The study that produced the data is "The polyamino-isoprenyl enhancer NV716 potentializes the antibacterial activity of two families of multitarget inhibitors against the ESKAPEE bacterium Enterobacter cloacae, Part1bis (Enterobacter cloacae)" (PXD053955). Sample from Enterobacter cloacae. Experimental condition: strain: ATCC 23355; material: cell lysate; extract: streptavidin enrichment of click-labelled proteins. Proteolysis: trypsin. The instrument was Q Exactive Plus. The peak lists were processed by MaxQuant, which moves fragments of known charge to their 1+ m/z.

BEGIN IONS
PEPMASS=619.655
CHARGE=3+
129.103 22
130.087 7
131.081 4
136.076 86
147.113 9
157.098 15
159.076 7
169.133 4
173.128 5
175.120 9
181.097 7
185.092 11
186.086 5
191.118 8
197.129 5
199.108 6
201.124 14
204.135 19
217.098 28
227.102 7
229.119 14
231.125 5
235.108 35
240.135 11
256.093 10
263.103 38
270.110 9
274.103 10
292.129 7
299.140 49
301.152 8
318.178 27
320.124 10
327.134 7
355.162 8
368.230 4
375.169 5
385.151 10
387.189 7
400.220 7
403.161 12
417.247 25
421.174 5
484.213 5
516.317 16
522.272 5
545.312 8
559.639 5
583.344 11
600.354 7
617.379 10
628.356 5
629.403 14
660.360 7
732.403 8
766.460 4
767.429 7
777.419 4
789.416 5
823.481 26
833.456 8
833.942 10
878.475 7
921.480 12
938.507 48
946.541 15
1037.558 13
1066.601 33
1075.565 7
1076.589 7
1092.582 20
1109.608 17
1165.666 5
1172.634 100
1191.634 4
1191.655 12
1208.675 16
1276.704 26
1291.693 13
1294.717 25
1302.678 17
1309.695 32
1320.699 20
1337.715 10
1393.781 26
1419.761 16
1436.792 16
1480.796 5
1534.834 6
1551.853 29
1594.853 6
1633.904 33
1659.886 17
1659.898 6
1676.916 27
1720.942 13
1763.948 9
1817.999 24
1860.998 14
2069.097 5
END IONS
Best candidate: FDGTVEVK[+43.0058]DGHLVVNGK (85%); anything else (15%)
Modifications: carbamylation on K8
Theoretical neutral mass: 1855.9428 Da
Measured neutral mass: 1855.943 Da
Ions assigned: y1-H2O+ (129.103), y1-NH3+ (130.087), y1+ (147.113), y2+ (204.135), a2+ (235.108), DGT-H2O internal (256.093), b2+ (263.103), DGT internal (274.103), a3+ (292.129), y3-NH3+ (301.152), y3+ (318.178), b3+ (320.124), GTVE internal (387.189), y4-NH3+ (400.220), b4-H2O+ (403.161), y4+ (417.247), b4+ (421.174), y5+ (516.317), y6+ (629.403), y12-H2O++ (660.360), y7+ (766.460), y15-NH3++ (789.416), y8+ (823.481), y9-NH3+ (921.480), y9+ (938.507), y10-NH3+ (1092.582), y10+ (1109.608), y11-NH3+ (1191.655), y11+ (1208.675), y12-NH3+ (1320.699), y12+ (1337.715), y13-NH3+ (1419.761), y13+ (1436.792), y15+ (1594.853)